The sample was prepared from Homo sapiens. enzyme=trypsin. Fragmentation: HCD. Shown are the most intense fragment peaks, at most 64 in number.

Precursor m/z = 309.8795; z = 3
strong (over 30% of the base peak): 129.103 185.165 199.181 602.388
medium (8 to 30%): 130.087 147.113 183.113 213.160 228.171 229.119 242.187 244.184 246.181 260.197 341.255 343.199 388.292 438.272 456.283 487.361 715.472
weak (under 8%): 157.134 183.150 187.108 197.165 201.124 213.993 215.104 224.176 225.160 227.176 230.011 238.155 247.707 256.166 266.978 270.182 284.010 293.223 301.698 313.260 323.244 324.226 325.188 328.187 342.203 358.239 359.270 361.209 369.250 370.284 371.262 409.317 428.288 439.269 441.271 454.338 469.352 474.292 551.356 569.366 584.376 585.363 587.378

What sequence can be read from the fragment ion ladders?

In neutral form, the 3+ precursor at m/z 309.8795 has a mass of 926.617 Da.

Start at 19.018 (water plus a proton) and follow the y series from the C-terminus:
y1 147.113: +128.095 = K
y2 260.197: +113.084 = L/I
y3 388.292: +128.095 = K
y4 487.361: +99.069 = V
y5 602.388: +115.027 = D
y6 715.472: +113.084 = L/I
From the final y ion to the full peptide (MH+): 212.15 = perhaps L/I + V (order unknown)

b-ion ladder, read starting at the N-terminus, from a single proton (1.007):
b2 213.160: +212.153 = perhaps L/I + V (order unknown)
b4 441.271: +228.111 = perhaps D + L/I, or E + V, or M + P (order unknown)

Result: [212.153]LDVKLK, incomplete where a mass is shown. Any L could be I.

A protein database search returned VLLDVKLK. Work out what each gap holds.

The gap of 212.153 is VL, calculated 212.152.
Whole peptide: calculated 926.616 Da, measured 926.617.

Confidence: 0.99
Identified fragments:
mz,ion
129.103,y1-H2O
130.087,y1-NH3
147.113,y1
185.165,a2
213.160,b2
242.187,y2-H2O
244.184,y4(2+)
260.197,y2
301.698,y5(2+)
328.187,int. LDV
341.255,int. VKL
342.203,int. LLD
343.199,int. DVK
358.239,y6(2+)
370.284,y3-H2O
371.262,y3-NH3
388.292,y3
441.271,b4
456.283,int. LDVK
469.352,y4-H2O
487.361,y4
584.376,y5-H2O
585.363,y5-NH3
602.388,y5
715.472,y6